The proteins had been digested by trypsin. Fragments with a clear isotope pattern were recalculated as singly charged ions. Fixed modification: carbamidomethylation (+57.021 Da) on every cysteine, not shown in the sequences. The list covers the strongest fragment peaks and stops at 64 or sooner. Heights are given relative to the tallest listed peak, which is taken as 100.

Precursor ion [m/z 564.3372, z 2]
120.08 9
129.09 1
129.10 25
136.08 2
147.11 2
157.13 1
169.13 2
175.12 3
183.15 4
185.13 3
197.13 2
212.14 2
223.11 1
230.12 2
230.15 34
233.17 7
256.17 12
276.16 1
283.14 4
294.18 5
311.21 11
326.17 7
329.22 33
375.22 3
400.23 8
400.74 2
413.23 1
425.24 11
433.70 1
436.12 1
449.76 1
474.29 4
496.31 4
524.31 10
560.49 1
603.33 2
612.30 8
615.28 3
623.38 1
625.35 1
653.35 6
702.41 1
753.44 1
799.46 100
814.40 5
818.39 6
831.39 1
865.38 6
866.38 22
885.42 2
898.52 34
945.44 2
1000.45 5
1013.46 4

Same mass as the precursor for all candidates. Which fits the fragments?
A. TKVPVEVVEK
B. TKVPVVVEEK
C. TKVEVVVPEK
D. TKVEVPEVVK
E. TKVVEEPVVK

Answer A: TKVPVEVVEK. Matched b and y ions: 13 for A, 10 for B, 8 for C, 8 for D and 7 for E.

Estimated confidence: 99%
Matched peaks:
y7	799.46
b2	230.15
y8	898.52
b3	329.22
y1-H2O	129.10
b3-H2O	311.21
internal VPVE	425.24
internal PVEVV	524.31
y7++	400.23
internal PVE	326.17
internal PVEVVE	653.35
y4	474.29
y3	375.22
b2-H2O	212.14
y5	603.33
y1	147.11
internal VP	197.13
internal VP-CO	169.13
y8++	449.76
b7	753.44
y6	702.41
y2	276.16